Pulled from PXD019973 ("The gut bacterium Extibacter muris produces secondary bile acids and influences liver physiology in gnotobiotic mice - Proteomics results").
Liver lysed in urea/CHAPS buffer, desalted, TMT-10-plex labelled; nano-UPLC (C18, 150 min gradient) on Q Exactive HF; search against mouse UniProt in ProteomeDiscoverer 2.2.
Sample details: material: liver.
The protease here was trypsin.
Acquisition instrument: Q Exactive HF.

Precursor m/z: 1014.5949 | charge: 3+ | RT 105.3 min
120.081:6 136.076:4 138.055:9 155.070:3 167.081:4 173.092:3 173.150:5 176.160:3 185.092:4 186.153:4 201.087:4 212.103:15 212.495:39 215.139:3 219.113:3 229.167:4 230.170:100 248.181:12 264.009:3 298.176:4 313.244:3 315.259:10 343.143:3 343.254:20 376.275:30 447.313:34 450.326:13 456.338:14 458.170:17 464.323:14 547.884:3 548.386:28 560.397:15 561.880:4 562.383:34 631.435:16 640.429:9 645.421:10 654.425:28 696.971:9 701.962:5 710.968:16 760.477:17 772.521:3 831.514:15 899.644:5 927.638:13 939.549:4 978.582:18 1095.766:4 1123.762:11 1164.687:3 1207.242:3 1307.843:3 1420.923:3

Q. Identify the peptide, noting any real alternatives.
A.
#1 (+229.16)-ILNK(+229.16)PVPSLPNMDSVFAEAIAK(+229.16) (confidence 99%)

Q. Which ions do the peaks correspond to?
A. 120.08 is imm. F, 167.08 is int PS-H2O, 173.09 is int AE-CO, 185.09 is int PS, 201.09 is int AE, 212.10 is int PN, 219.11 is int FA, 230.17 is whole tag, 298.18 is int PSL, 315.26 is a1, 343.14 is int PNM, 343.25 is b1, 376.28 is y1, 447.31 is y2, 456.34 is b2, 458.17 is int PNMD, 464.32 is b4^2+, 560.40 is y3, 562.38 is b6^2+, 631.44 is y4, 645.42 is b8-H2O^2+, 654.43 is b8^2+, 701.96 is b9-H2O^2+, 710.97 is b9^2+, 760.48 is y5, 831.51 is y6, 899.64 is a4, 927.64 is b4, 939.55 is b13^2+, 978.58 is y7, 1095.77 is a6, 1123.76 is b6, 1164.69 is y9, 1307.84 is b8, 1420.92 is b9

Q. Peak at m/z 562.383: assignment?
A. m/z 562.383 is labelled b6^2+, which refers to the first 6 residues (ILNKPV), charge 2+.